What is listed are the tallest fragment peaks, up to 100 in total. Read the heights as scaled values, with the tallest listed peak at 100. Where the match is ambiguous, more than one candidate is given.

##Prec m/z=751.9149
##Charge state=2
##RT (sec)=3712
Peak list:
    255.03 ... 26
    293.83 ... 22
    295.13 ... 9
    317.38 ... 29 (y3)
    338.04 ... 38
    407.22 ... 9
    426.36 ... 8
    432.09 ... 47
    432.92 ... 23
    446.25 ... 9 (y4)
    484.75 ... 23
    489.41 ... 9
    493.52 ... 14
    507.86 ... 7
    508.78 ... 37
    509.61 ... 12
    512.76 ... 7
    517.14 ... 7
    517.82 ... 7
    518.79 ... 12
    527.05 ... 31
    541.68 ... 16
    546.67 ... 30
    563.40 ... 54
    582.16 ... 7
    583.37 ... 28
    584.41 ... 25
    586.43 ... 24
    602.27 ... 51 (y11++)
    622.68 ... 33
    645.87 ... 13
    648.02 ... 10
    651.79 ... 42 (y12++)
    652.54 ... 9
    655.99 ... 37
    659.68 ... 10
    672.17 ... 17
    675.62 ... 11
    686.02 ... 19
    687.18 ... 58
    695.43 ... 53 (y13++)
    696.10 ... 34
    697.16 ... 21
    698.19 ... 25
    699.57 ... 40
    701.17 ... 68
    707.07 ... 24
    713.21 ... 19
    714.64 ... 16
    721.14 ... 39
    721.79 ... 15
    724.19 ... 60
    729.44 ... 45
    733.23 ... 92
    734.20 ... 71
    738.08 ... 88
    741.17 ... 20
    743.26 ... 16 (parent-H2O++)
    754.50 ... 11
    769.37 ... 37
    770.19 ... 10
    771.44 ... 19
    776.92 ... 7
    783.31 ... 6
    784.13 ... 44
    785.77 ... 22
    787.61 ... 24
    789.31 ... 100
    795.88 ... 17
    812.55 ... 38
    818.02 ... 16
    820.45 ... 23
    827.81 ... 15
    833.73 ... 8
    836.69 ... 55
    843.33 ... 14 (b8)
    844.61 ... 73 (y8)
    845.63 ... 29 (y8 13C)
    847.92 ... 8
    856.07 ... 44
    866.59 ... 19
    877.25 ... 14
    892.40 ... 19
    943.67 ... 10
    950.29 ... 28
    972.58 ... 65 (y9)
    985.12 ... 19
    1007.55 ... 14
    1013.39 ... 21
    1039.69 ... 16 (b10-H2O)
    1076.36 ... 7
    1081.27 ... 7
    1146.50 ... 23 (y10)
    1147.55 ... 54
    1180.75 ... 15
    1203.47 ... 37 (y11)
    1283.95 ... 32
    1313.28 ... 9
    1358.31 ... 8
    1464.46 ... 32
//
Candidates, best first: {"ISVGC[Propionamide]KSPLTEGIK": "99%"}
Mods: propionamide on C5; Molecular formula: C65H115N17O21S; Share of listed intensity explained: 17%; Cleavages seen: 9 of 13; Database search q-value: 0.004; From protein: Aldehyde ferredoxin oxidoreductase C-terminal domain-containing protein (Defa_04250, A0ABQ0E5E6); Protein positions: 71-84; Organism: Desulfovibrio falkowii; Neutral mass: 1501.815 Da

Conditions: Organism(s): Desulfovibrio falkowii. Sample conditions: strain: G11 (DSM 7057); material: cells; medium: heterotrophic (acetate/H2/CO2/sulphate); time: late exponential phase. The digest was prepared with trypsin. Fragmentation was carried out by CID, with LTQ Orbitrap as the instrument. Fragment masses are of low resolution, good to about 0.5 m/z.